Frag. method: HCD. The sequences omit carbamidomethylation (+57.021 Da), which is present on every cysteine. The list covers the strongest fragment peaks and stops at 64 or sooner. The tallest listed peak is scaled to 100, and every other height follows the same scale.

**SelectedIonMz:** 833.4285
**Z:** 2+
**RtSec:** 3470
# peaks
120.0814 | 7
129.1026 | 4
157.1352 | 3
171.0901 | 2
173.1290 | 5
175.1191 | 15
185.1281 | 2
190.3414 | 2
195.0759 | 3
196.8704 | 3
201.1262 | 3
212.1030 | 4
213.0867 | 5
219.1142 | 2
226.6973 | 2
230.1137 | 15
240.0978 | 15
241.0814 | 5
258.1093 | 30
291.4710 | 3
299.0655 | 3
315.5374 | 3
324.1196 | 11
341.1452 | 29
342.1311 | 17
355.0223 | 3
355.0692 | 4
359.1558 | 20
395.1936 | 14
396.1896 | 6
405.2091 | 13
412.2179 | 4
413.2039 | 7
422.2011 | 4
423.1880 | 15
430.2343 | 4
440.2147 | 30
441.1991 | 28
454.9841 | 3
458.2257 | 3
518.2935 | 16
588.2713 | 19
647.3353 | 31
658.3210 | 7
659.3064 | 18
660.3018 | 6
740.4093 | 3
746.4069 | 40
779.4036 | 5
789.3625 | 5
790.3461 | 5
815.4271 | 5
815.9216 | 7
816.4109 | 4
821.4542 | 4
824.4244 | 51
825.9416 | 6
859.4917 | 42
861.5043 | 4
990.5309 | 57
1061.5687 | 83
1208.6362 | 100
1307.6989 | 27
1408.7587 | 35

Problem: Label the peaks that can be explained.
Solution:
120.0814 → imm F
175.1191 → y1+
219.1142 → internal FA
230.1137 → a2+
240.0978 → b2-H2O+
241.0814 → b2-NH3+
258.1093 → b2+
341.1452 → b3-H2O+
342.1311 → b3-NH3+
359.1558 → b3+
405.2091 → y3+
440.2147 → b4-H2O+
441.1991 → b4-NH3+
458.2257 → b4+
518.2935 → y4+
588.2713 → b5-NH3+
647.3353 → y5+
658.3210 → b6-H2O+
659.3064 → b6-NH3+
746.4069 → y6+
789.3625 → b7-H2O+
790.3461 → b7-NH3+
824.4244 → precursor-H2O++
859.4917 → y7+
990.5309 → y8+
1061.5687 → y9+
1208.6362 → y10+
1307.6989 → y11+
1408.7587 → y12+

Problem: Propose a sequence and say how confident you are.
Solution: QETVFAMLVEITER
Certainty: almost certain, 99%

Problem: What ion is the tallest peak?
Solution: The ion at m/z 1208.6362 is y10+, corresponding to the last 10 residues (FAMLVEITER), charge 1+.

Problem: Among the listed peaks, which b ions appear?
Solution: b2, b3 and b4.

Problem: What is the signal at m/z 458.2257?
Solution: m/z: 458.2257 | Ion: b4+ | Description: the first 4 residues (QETV), charge 1+